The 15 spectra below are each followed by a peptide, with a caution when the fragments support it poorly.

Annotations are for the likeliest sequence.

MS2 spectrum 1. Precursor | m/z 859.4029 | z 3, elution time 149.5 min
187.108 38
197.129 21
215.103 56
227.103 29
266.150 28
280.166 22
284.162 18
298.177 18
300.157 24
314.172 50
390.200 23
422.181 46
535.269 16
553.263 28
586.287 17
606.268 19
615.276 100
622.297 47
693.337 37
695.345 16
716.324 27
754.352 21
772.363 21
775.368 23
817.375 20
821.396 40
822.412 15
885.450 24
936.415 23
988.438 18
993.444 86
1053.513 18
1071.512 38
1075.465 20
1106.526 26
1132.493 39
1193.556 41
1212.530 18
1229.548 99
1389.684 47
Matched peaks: y3 +NEK = 390.20, y4 +Y = 553.26, y5 +Y = 716.32, y6 +T = 817.38, y8 +GN = 988.44, y9 +S = 1075.47, y10 +G = 1132.49, y11 +P = 1229.55, y11^2 = 615.28, b6 = 586.29, b7 +W = 772.36, b8 +I = 885.45, b10 +GE = 1071.51, y11-17 = 1212.53, y11-18^2 = 606.27, b7-18 = 754.35, b10-18 = 1053.51, int(GLE) = 300.16
Interpretation: TGQGLEWIGEIYPGSGNTYYNEK
Confidence in the match: 99%
Calculated mass: 2575.1867 Da; Precursor error: +0.1 ppm; Observed mass: 2575.187 Da

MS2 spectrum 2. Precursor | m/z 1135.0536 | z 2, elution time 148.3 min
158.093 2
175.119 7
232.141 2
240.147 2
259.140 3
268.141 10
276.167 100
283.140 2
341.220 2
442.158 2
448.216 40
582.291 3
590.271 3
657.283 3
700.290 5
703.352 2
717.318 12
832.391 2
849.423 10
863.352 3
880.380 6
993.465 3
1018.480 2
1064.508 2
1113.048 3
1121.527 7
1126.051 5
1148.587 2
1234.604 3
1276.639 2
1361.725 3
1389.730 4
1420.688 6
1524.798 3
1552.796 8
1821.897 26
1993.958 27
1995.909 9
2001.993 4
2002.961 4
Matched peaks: y1 +R = 175.12, y2 +T = 276.17, y4 +GD = 448.22, y7 +PGD = 717.32, y8 +Y = 880.38, y9 +I = 993.47, y10 +A = 1064.51, y11 +G = 1121.53, y12 +I = 1234.60, y13 +W = 1420.69, b2 +[Gln->pyro-Glu]-QR = 268.14, b8 = 849.42, b10 +WI = 1148.59, b12 +GA = 1276.64, b13 +I = 1389.73, b14 +Y = 1552.80, b17 +PGD = 1821.90, b19 +GD = 1993.96, y1-17 = 158.09, y2-17 = 259.14, y7-17 = 700.29, y8-17 = 863.35, b6-17 = 590.27, b7-17 = 703.35, b8-17 = 832.39, b9-17 = 1018.48, a2 = 240.15, a14 = 1524.80, prec-18^2 = 1126.05, int(PGQ) = 283.14, int(PGDGD) = 442.16, int(PGQGLE) = 582.29
Interpretation: [Gln->pyro-Glu]-QRPGQGLEWIGAIYPGDGDTR
Confidence in the match: 99%
Calculated mass: 2268.0923 Da; Precursor error: +0.1 ppm; Observed mass: 2268.093 Da

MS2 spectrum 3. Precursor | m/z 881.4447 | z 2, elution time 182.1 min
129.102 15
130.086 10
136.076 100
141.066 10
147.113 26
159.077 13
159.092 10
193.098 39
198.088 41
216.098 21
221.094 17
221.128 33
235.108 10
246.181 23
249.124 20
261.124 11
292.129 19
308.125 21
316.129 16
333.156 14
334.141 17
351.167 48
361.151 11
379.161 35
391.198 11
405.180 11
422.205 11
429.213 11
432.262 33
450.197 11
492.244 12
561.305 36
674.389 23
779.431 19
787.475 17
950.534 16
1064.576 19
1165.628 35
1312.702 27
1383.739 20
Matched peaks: y1 +K = 147.11, y2 +V = 246.18, y3 +W = 432.26, y4 +E = 561.31, y5 +I = 674.39, y6 +L = 787.48, y7 +Y = 950.53, y8 +N = 1064.58, y9 +T = 1165.63, y10 +F = 1312.70, y11 +A = 1383.74, b2 +AS = 159.08, b3 +G = 216.10, b4 +Y = 379.16, b5 +A = 450.20, y1-18 = 129.10, y1-17 = 130.09, b2-18 = 141.07, b3-18 = 198.09, b4-18 = 361.15, a4 = 351.17, a5 = 422.21, int(GY-28) = 193.10, int(GY) = 221.09, int(FT-28) = 221.13, int(YA) = 235.11, int(FT) = 249.12, int(GYA) = 292.13, int(SGY) = 308.13, int(EW) = 316.13, int(NYL) = 391.20, int(IEW) = 429.21, int(TNYL) = 492.24, imm(Y) = 136.08, imm(W) = 159.09
Interpretation: ASGYAFTNYLIEWVK
Confidence in the match: 99%
Calculated mass: 1760.8774 Da; Precursor error: -1.4 ppm; Observed mass: 1760.875 Da

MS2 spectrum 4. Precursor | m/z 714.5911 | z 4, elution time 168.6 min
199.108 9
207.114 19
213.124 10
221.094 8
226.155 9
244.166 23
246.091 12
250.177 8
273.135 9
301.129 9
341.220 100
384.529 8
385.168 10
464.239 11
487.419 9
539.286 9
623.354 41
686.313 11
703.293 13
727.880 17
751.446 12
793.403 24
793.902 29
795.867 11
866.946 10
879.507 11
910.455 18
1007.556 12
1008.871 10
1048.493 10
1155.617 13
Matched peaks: y2 +PK = 244.17, y3 +P = 341.22, y6 +PGQ = 623.35, y7 +K = 751.45, y8 +Q = 879.51, y9 +Q = 1007.56, y12^2 +NWF = 727.88, y13^2 +M = 793.40, y14^2 +F = 866.95, y15^2 +S = 910.46, b7 = 703.29, y2-18 = 226.16, int(YG) = 221.09, int(MN) = 246.09, int(NW-28) = 273.14, int(NW) = 301.13, y13^2 M+1 = 793.90
Interpretation: ASESVDNYGISFMNWFQQKPGQPPK
Confidence in the match: 90%
Calculated mass: 2854.3385 Da; Precursor error: -1.1 ppm; Observed mass: 2854.335 Da

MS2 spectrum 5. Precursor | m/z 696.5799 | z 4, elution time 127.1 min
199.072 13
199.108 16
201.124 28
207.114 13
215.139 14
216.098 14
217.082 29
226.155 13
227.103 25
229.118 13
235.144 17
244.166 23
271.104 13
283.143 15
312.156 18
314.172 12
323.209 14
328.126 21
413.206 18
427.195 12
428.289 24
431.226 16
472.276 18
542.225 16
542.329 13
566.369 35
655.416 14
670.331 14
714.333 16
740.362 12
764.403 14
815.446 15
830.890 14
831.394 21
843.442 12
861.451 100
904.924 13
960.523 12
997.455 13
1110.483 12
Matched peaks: y8 = 764.40, y9 +P = 861.45, y9^2 = 431.23, y10 +V = 960.52, y16^2 = 830.89, b2 +VE = 229.12, b7 = 714.33, y9-18 = 843.44, a2 = 201.12, int(GGT) = 216.10, y16^2 M+1 = 831.39
Interpretation: VEAEDLGVYFC[Carbamidomethyl]SQSTHVPPTFGGGTK
Confidence in the match: 60%
Observed mass: 2782.290 Da

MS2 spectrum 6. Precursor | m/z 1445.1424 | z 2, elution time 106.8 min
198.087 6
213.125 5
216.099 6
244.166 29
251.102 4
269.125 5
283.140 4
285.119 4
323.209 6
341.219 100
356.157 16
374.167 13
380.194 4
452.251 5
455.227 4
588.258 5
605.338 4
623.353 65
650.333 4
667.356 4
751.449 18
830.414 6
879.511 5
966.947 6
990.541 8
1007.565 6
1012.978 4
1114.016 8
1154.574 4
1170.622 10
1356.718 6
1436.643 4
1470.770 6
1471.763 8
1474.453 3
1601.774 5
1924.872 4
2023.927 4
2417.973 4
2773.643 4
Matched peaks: y2 +PK = 244.17, y3 +P = 341.22, y6 +PGQ = 623.35, y7 +K = 751.45, y8 +Q = 879.51, y9 +Q = 1007.57, y10 +Y = 1170.62, y11 +W = 1356.72, y12 +N = 1470.77, y13 +M = 1601.77, y17 = 2023.93, b4 = 374.17, b6 +VD = 588.26, y3-18 = 323.21, y4-17 = 452.25, y9-17 = 990.54, b3-18 = 269.13, b4-18 = 356.16, b5-18 = 455.23, prec-17^2 = 1436.64, int(SQ-18) = 198.09, int(SQ) = 216.10, int(SY) = 251.10, int(PGQ) = 283.14, int(PGQP) = 380.19, y12 M+1 = 1471.76
Interpretation: ASQSVDYDGDSYMNWYQQKPGQPPK
Confidence in the match: 99%
Calculated mass: 2888.2712 Da; Precursor error: -0.3 ppm; Observed mass: 2888.270 Da

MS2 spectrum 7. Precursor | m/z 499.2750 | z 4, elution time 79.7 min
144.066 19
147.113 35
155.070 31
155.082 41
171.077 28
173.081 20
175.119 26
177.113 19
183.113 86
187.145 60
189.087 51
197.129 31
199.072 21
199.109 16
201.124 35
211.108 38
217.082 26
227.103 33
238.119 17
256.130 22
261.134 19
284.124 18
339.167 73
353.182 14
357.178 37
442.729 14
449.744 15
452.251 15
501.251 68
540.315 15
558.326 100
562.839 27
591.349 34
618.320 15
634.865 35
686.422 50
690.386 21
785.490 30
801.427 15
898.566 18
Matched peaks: y1 +K = 147.11, y6 = 558.33, y7 +K = 686.42, y8 +V = 785.49, y9 +L = 898.57, y11^2 +PE = 562.84, y12^2 +G = 591.35, y13^2 +S = 634.87, b3 +EVQ = 357.18, y6-18 = 540.32, y14-17^2 = 690.39, b2-18 = 211.11, b3-18 = 339.17, b4-18 = 452.25, a2 = 201.12, int(GP) = 155.08, int(PE-28) = 199.11, int(PE) = 227.10, int(GPE) = 284.12
Interpretation: EVQLQQSGPELVKPGASVK
Confidence in the match: 90%
Calculated mass: 1993.0844 Da; Precursor error: -6.8 ppm; Observed mass: 1993.071 Da

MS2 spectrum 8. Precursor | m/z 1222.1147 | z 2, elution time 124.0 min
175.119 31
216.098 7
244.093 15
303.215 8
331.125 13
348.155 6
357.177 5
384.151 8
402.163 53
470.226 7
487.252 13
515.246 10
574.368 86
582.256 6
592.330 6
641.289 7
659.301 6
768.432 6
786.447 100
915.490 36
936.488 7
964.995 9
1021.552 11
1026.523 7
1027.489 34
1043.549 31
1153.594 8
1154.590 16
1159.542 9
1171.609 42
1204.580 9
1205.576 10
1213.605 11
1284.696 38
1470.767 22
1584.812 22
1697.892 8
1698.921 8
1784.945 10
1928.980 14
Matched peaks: y1 +R = 175.12, y2 +K = 303.22, y5 +GTI = 574.37, y7 +PD = 786.45, y8 +E = 915.49, y9 +Q = 1043.55, y10 +Q = 1171.61, y11 +L = 1284.70, y12 +W = 1470.77, y13 +N = 1584.81, y14 +L = 1697.89, y15 +S = 1784.95, y16^2 +S = 936.49, y17 +G = 1928.98, y17^2 = 965.00, b4 = 402.16, b5 +I = 515.25, b7 +GS = 659.30, b11 = 1159.54, y7-18 = 768.43, y9-17 = 1026.52, y10-18 = 1153.59, y10-17 = 1154.59, b4-18 = 384.15, b7-18 = 641.29, a5 = 487.25, prec-17^2 = 1213.61, int(SQ) = 216.10, int(QD) = 244.09, int(SQD) = 331.13, int(QDI) = 357.18
Interpretation: ASQDIGSSLNWLQQEPDGTIKR
Confidence in the match: 99%
Calculated mass: 2442.2139 Da; Precursor error: +0.4 ppm; Observed mass: 2442.215 Da

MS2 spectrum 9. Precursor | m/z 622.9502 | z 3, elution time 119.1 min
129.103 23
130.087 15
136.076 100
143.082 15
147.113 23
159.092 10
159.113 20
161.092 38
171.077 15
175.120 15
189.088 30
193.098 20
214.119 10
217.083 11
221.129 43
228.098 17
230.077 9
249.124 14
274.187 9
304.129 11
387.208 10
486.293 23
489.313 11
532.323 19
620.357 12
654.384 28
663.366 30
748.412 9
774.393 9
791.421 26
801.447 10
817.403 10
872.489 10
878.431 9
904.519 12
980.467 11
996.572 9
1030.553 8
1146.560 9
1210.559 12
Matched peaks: y1 +K = 147.11, y6 = 817.40, y7 +Y = 980.47, y9 +TE = 1210.56, b2 +TS = 189.09, y1-18 = 129.10, y1-17 = 130.09, y9-64 = 1146.56, b2-18 = 171.08, b3-18 = 228.10, a2 = 161.09, imm(Y) = 136.08, imm(W) = 159.09
Interpretation: TSGYTFTEYTM[Oxidation]HWVK
Confidence in the match: 90%
Calculated mass: 1865.8294 Da; Precursor error: -0.4 ppm; Observed mass: 1865.829 Da

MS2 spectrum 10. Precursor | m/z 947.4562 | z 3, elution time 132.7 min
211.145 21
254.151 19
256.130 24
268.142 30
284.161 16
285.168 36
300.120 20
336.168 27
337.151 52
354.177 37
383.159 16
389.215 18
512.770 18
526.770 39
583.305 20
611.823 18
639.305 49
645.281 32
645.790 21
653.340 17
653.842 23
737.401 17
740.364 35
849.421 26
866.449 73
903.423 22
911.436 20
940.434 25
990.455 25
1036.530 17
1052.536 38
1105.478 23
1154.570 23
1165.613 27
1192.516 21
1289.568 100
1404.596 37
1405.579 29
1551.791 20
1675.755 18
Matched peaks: y15 = 1675.76, b2 +QR = 285.17, b7 = 737.40, b8 +E = 866.45, b9 +W = 1052.54, b9^2 = 526.77, b10 +I = 1165.61, b10^2 = 583.31, b11^2 +G = 611.82, b2-17 = 268.14, b8-17 = 849.42
Interpretation: QRPGQGLEWIGMIHPNSGNTNYNEK
Confidence in the match: 90%
Calculated mass: 2839.3460 Da; Precursor error: +0.3 ppm; Observed mass: 2839.347 Da

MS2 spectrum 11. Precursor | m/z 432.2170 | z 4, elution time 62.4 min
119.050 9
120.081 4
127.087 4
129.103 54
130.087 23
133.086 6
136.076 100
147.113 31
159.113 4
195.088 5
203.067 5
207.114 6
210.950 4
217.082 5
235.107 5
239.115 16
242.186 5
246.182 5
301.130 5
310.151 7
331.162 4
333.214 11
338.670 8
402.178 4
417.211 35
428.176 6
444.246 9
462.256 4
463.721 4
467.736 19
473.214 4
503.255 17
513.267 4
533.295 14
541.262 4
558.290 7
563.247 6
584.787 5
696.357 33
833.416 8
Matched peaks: y1 +K = 147.11, y2 +V = 246.18, y3 +S = 333.21, y4 +E = 462.26, y5 +A = 533.30, y6 +Y = 696.36, y7 +H = 833.42, y7^2 = 417.21, y8^2 +T = 467.74, y9^2 +A = 503.26, y10^2 +Y = 584.79, b2 +LK = 242.19, b4 +SD = 444.25, b5 +N = 558.29, y1-18 = 129.10, y1-17 = 130.09, b5-17 = 541.26, int(SD) = 203.07, int(YA-28) = 207.11, int(ES) = 217.08, int(YA) = 235.11, int(TH) = 239.12, int(HY) = 301.13, int(ATH) = 310.15, int(KSD) = 331.16, int(THY) = 402.18, int(YATH) = 473.21, imm(Y) = 136.08
Interpretation: LKSDNYATHYAESVK
Confidence in the match: 99%
Calculated mass: 1724.8370 Da; Precursor error: +1.1 ppm; Observed mass: 1724.839 Da

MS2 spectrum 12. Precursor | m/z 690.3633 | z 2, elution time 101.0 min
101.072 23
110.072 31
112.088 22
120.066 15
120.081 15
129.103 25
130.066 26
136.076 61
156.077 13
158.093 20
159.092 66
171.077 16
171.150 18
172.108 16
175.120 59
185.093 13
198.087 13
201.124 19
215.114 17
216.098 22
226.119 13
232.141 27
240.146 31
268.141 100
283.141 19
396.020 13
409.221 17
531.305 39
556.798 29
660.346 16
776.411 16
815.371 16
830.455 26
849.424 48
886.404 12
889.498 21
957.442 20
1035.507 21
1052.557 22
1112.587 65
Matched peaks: y1 +R = 175.12, y2 +G = 232.14, y4 +WI = 531.31, y5 +E = 660.35, y7 +GL = 830.46, y10 +PGQ = 1112.59, y10^2 = 556.80, b2 +[Gln->pyro-Glu]-QR = 268.14, b8 = 849.42, b9 +W = 1035.51, y1-17 = 158.09, y2-17 = 215.11, a2 = 240.15, int(PGQ) = 283.14, imm(Q) = 101.07, imm(R-17) = 112.09, imm(W) = 159.09
Interpretation: [Gln->pyro-Glu]-QRPGQGLEWIGR
Confidence in the match: 99%
Calculated mass: 1378.7106 Da; Precursor error: +1.1 ppm; Observed mass: 1378.712 Da

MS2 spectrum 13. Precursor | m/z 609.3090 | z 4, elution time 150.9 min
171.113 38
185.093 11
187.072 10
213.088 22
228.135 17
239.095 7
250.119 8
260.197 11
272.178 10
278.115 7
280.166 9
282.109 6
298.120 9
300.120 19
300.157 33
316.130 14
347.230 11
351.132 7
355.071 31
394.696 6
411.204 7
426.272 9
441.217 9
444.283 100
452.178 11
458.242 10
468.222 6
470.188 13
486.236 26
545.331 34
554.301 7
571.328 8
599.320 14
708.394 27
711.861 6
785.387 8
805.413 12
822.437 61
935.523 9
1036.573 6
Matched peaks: y2 +LK = 260.20, y3 +S = 347.23, y4 +P = 444.28, y5 +T = 545.33, y6 +Y = 708.39, y7 +N = 822.44, y8 +I = 935.52, y9 +T = 1036.57, y13^2 = 711.86, b2 +GL = 171.11, b3 +E = 300.16, b4 +W = 486.24, b5 +I = 599.32, b7 +GE = 785.39, y4-18 = 426.27, y7-17 = 805.41, b4-18 = 468.22, a4 = 458.24, a5 = 571.33, int(PS) = 185.09, int(GE) = 187.07, int(PD) = 213.09, int(IN) = 228.14, int(NY-28) = 250.12, int(NY) = 278.12, int(PDS-18) = 282.11, int(EW-18) = 298.12, int(PDS) = 300.12, int(EW) = 316.13
Interpretation: GLEWIGEINPDSSTINYTPSLK
Confidence in the match: 85%
Competing matches: GLEWIGEIDPNSSTINYTPSLK - 10%
The evidence is split between these peptides.
Calculated mass: 2433.2064 Da; Precursor error: +0.2 ppm; Observed mass: 2433.207 Da

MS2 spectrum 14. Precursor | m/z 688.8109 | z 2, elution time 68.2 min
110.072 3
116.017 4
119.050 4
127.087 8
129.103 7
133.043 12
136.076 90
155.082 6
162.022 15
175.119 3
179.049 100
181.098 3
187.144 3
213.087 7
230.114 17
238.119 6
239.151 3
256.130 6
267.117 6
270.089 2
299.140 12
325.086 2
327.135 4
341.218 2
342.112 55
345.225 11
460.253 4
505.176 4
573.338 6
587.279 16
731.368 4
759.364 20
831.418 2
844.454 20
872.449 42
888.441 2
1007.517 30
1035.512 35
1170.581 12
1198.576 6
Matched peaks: y1 +C[Carbamidomethyl] = 179.05, y2 +Y = 342.11, y3 +Y = 505.18, b5 = 587.28, b7 +TA = 759.36, b8 +L = 872.45, b9 +Y = 1035.51, b10 +Y = 1198.58, b2-17 = 239.15, a7 = 731.37, a8 = 844.45, a9 = 1007.52, a10 = 1170.58, int(YY-28) = 299.14, int(YY) = 327.14, imm(C(cam)) = 133.04, imm(Y) = 136.08
Interpretation: VRSEDTALYYC[Carbamidomethyl]
Confidence in the match: 99%
Calculated mass: 1375.6078 Da; Precursor error: -0.4 ppm; Observed mass: 1375.607 Da

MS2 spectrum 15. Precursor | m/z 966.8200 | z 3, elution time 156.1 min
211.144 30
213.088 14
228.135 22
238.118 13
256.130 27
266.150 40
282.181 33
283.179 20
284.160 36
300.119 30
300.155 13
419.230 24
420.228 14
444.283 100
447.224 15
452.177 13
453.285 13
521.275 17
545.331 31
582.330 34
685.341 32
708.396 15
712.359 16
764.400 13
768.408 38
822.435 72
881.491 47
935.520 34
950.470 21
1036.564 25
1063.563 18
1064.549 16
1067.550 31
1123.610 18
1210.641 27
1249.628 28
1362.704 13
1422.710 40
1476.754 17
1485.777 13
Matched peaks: y4 = 444.28, y5 +T = 545.33, y6 +Y = 708.40, y7 +N = 822.44, y8 +I = 935.52, y9 +T = 1036.56, y10 +S = 1123.61, y11 +S = 1210.64, y13 +PD = 1422.71, b8 = 764.40, b9 +W = 950.47, b10 +I = 1063.56, b12 +GE = 1249.63, b13 +I = 1362.70, b14 +N = 1476.75, int(PD) = 213.09, int(IN) = 228.14, int(PGK) = 283.18, int(PDS) = 300.12, int(GLE) = 300.16, int(PGKGL) = 453.29, int(PGKGLE) = 582.33
Interpretation: [Gln->pyro-Glu]-QAPGKGLEWIGEINPDSSTINYTPSLK
Confidence in the match: 99%
Calculated mass: 2897.4447 Da; Precursor error: -2.3 ppm; Observed mass: 2897.438 Da

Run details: The digest was prepared with trypsin. Mass spectrometer Q Exactive HF, fragmentation HCD.